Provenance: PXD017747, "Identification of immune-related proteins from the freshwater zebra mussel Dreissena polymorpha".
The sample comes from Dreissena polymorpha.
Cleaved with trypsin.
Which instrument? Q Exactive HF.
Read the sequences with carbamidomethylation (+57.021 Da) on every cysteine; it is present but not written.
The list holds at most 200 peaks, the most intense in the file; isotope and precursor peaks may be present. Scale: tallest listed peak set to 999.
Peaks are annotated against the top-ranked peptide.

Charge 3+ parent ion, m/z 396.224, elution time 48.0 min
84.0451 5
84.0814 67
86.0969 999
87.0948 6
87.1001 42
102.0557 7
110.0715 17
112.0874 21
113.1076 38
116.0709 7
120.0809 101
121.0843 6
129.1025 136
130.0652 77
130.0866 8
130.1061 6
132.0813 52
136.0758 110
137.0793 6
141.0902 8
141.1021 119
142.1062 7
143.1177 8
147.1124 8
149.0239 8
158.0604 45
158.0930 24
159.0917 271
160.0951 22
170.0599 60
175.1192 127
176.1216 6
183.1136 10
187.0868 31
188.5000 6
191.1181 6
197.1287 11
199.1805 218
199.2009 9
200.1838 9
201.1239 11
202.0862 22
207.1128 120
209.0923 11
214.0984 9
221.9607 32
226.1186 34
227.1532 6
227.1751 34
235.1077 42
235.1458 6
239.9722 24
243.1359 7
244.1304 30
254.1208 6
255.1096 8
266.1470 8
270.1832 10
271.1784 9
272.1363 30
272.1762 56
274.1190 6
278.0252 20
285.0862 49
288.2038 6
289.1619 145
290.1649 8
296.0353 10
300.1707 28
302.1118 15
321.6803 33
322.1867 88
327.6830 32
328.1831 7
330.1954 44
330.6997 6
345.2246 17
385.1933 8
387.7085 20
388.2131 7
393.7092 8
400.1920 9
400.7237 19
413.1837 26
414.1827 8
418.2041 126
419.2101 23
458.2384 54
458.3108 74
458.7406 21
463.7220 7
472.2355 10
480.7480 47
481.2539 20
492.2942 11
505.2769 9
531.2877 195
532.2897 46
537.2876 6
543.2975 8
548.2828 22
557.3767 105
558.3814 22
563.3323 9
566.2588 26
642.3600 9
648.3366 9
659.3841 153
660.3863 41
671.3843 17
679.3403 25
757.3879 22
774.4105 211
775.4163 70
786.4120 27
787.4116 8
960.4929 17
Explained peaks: y1 +R at 175.1192; y2 +N at 289.1619; y3 +E at 418.2041; y4 +I at 531.2877; y4++ at 266.1470; y5 +K at 659.3841; y5++ at 330.1954; y6 +D at 774.4105; y6++ at 387.7085; y7 +W at 960.4929; y7++ at 480.7480; y8++ +L at 537.2876; b2 +IL at 227.1751; y1-NH3 at 158.0930; y2-NH3 at 272.1363; y3-H2O at 400.1920; y5-NH3 at 642.3600; y5-NH3++ at 321.6803; y6-NH3 at 757.3879; y7-NH3++ at 472.2355; a2 at 199.1805; int IE at 243.1359; int DK at 244.1304; int LW-CO at 272.1762; int WD-CO at 274.1190; int LW at 300.1707; int WD at 302.1118; E-H2O immonium at 84.0451; K-NH3 immonium at 84.0814; L/I immonium at 86.0969; E immonium at 102.0557; R-NH3 immonium at 112.0874; W immonium at 159.0917; L/I immonium iso1 at 87.1001; W immonium iso1 at 160.0951; y1 iso1 at 176.1216; a2 iso1 at 200.1838; y2 iso1 at 290.1649; y5++ iso1 at 330.6997; y6++ iso1 at 388.2131; y3 iso1 at 419.2101; y7++ iso1 at 481.2539; y4 iso1 at 532.2897; y5 iso1 at 660.3863; y6 iso1 at 775.4163
Candidate: ILWDKIENR, probability 99%
Modifications: none
Intensity explained: 62%
Bond coverage: 8 of 8
Source protein: Protein kinase C (DPMN_041170, A0A9D4HTP5)
Observed mass: 1185.650 Da
Order not shown by the fragments: none